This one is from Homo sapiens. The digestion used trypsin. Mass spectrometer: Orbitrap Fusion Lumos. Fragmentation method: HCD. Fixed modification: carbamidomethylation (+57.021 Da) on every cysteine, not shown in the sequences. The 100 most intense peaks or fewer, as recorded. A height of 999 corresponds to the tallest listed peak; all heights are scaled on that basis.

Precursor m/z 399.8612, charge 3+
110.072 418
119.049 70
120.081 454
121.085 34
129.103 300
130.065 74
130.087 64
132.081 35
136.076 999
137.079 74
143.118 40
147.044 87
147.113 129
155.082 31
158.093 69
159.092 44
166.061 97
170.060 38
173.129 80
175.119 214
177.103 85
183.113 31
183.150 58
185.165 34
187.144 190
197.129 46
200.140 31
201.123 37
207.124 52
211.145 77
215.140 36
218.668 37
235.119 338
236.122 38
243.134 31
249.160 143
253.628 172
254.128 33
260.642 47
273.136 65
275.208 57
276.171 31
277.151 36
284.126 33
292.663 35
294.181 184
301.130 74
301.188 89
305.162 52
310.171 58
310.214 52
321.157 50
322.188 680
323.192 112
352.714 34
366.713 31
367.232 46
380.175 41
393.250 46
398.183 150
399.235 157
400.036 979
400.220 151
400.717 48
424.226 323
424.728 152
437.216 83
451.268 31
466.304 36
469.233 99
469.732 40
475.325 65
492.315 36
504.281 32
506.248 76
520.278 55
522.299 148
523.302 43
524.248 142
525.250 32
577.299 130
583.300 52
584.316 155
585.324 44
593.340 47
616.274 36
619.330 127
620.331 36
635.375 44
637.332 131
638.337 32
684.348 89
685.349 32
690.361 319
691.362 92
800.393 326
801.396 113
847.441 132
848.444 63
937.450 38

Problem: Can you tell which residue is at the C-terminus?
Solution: Arginine, written R.

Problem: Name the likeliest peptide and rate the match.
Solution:
* YPHYLSDFR (confidence 99%)

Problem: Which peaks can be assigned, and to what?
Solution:
imm. H: 110.072
imm. F: 120.081
imm. F isotope: 121.085
imm. Y: 136.076
imm. Y isotope: 137.079
y1-NH3: 158.093
int. LS-CO: 173.129
y1: 175.119
int. LS-H2O: 183.113
int. LS: 201.123
int. PH-CO: 207.124
int. PH: 235.119
int. PH isotope: 236.122
int. HY-CO: 273.136
int. HY: 301.130
y2-NH3: 305.162
y2: 322.188
y2 isotope: 323.192
b3-H2O: 380.175
b3: 398.183
y3: 437.216
y7++: 469.233
y7++ isotope: 469.732
y4: 524.248
y4 isotope: 525.250
y5: 637.332
y5 isotope: 638.337
y6: 800.393
y6 isotope: 801.396
y7: 937.450

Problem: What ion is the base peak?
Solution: m/z 136.076 corresponds to imm. Y, i.e. the immonium ion of tyrosine.

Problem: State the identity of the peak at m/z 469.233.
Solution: m/z 469.233 represents y7++, namely the last 7 residues (HYLSDFR), charge 2+.

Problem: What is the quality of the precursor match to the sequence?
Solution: The calculated m/z equals 399.8611; accordingly, the error equals +0.3 ppm.

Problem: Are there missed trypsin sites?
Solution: None were missed.